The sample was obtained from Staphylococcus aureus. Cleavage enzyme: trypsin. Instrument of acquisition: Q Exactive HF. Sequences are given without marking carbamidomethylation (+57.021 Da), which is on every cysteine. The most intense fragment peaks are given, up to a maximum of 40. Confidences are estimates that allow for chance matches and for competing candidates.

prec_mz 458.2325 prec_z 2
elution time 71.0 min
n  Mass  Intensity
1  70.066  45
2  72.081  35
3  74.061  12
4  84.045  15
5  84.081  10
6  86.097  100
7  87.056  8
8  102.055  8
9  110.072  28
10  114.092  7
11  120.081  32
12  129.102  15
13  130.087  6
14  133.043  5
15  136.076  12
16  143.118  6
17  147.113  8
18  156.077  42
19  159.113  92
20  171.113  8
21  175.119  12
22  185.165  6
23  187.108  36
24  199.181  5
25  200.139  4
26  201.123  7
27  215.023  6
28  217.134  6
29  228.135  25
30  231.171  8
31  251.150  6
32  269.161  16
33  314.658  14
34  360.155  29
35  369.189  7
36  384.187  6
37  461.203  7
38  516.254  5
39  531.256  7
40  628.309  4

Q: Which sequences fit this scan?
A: SVTPFDLH [confident]

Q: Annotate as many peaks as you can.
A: 86.097 is Imm-L/I; 159.113 is a2+; 70.066 is Imm-P; 156.077 is y1+; 187.108 is b2+; 72.081 is Imm-V; 120.081 is Imm-F; 360.155 is internal PFD; 110.072 is Imm-H; 269.161 is y2+; 314.658 is y5++; 74.061 is Imm-T; 531.256 is y4+; 201.123 is internal VT; 461.203 is internal TPFD; 251.150 is y2-H2O+; 384.187 is y3+; 628.309 is y5+

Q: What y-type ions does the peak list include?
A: y1, y2, y3, y4 and y5.

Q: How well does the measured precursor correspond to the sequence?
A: theoretical_mz=458.2322; error=+0.7 ppm.

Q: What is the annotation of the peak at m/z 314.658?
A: The peak at m/z 314.658 is y5++: the last 5 residues (PFDLH), charge 2+.

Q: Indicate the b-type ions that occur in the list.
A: b2.